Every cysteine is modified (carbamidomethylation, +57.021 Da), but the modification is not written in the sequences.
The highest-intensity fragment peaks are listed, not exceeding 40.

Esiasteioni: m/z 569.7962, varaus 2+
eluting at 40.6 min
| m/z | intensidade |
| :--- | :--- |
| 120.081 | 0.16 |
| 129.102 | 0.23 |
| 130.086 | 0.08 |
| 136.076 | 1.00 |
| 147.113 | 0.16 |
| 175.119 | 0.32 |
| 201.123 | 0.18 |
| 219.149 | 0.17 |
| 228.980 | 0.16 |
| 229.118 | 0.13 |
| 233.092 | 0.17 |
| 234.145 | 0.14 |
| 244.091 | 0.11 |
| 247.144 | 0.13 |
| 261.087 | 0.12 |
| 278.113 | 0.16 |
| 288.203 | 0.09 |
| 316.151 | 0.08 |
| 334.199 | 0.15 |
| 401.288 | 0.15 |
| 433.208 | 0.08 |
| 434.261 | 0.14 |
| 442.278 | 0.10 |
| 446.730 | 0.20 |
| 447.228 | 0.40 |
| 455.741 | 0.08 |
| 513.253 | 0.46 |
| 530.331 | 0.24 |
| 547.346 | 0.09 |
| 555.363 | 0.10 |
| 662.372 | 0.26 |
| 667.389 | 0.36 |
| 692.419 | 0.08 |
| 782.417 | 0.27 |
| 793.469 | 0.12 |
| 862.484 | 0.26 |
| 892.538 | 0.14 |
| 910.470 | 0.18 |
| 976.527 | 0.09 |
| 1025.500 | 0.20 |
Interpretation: LDQDHELLR
Confidence: very strong
Lower-ranked matches: n/a
Modifications: none
Molecular formula: C48H79N15O17
Theoretical neutral mass: 1137.5778 Da
Explained intensity: 45%
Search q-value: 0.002
Precursor neutral mass: 1137.578 Da
Cleavage: one end was not made by the enzyme
Labelled peaks: y1 (175.119); y2 (288.203); y3 (401.288); y4 (530.331); y5 (667.389); y5²⁺ (334.199); y6 (782.417); y7 (910.470); y7²⁺ (455.741); y8 (1025.500); y8²⁺ (513.253); b2 (229.118); y7-H2O²⁺ (446.730); y7-NH3²⁺ (447.228); a2 (201.123); internal DQ (244.091)

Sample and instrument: Conditions of this sample: organism: Metallosphaera javensis and Candidatus Micrarchaeota ARM-1; material: whole cells; treatment: co-culture with symbiont ARM-1. Enzyme used for proteolysis: trypsin. Data were collected with HCD fragmentation on Orbitrap Exploris 480.